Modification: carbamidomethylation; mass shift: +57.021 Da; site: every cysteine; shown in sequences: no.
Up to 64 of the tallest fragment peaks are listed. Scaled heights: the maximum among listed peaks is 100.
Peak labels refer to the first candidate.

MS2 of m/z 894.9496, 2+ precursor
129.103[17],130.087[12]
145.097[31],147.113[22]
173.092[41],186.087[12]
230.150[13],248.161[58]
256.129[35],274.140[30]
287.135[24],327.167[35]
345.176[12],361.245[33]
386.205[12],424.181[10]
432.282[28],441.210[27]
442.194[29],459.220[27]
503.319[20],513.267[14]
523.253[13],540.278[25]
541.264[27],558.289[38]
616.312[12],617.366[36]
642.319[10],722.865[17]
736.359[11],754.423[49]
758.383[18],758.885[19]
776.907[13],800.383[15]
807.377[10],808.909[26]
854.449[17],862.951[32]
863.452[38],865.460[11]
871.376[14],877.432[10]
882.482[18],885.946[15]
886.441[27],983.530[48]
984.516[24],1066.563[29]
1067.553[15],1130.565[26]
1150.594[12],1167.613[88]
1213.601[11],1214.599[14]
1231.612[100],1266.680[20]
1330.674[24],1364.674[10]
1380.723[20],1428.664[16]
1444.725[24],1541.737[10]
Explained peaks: 147.113 y1 +K | 248.161 y2 +T | 361.245 y3 +L | 432.282 y4 +A | 503.319 y5 +A | 617.366 y6 +N | 754.423 y7 +H | 882.482 y8 +Q | 983.530 y9 +T | 1130.565 y10 +M(ox) | 1231.612 y11 +T | 616.312 y11^2+ | 1330.674 y12 +V | 1444.725 y13 +N | 722.865 y13^2+ | 758.383 y14^2+ +A | 808.909 y15^2+ +T | 173.092 b2 +TA | 274.140 b3 +T | 345.176 b4 +A | 459.220 b5 +N | 558.289 b6 +V | 1428.664 b14 | 1541.737 b15 +L | 129.103 y1-H2O | 130.087 y1-NH3 | 230.150 y2-H2O | 865.460 y8-NH3 | 1066.563 y10-CH4SO | 1167.613 y11-CH4SO | 1213.601 y11-H2O | 1266.680 y12-CH4SO | 1380.723 y13-CH4SO | 776.907 y15-CH4SO^2+ | 256.129 b3-H2O | 327.167 b4-H2O | 441.210 b5-H2O | 442.194 b5-NH3 | 540.278 b6-H2O | 541.264 b6-NH3 | 145.097 a2 | 862.951 precursor-CH4SO^2+ | 885.946 precursor-H2O^2+ | 886.441 precursor-NH3^2+ | 186.087 int AN | 287.135 int TAN | 386.205 int TANV | 758.885 y14^2+ iso1 | 863.452 precursor-CH4SO^2+ iso1 | 1214.599 y11-H2O iso1
Best match: TATANVTM(ox)TQHNAALTK
How sure: 99%
Modified residues: oxidation on M8
Chemical formula: C73H125N23O27S
Explained intensity: 88%
Backbone bonds with an ion: 15 of 16
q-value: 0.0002
Source protein: Outer membrane lipoprotein carrier protein LolA (PBR_1471, D8DTI7)
Stretches of unproven order: T1-A2

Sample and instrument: The sample was taken from Segatella baroniae B14. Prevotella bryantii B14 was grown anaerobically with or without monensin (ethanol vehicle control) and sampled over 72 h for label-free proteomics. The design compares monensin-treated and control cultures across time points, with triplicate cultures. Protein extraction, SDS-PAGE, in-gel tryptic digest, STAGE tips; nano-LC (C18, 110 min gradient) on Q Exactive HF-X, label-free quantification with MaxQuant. Sample conditions: strain: B14; material: cells; medium: M2-B. The protease here was trypsin. Frag. method: HCD.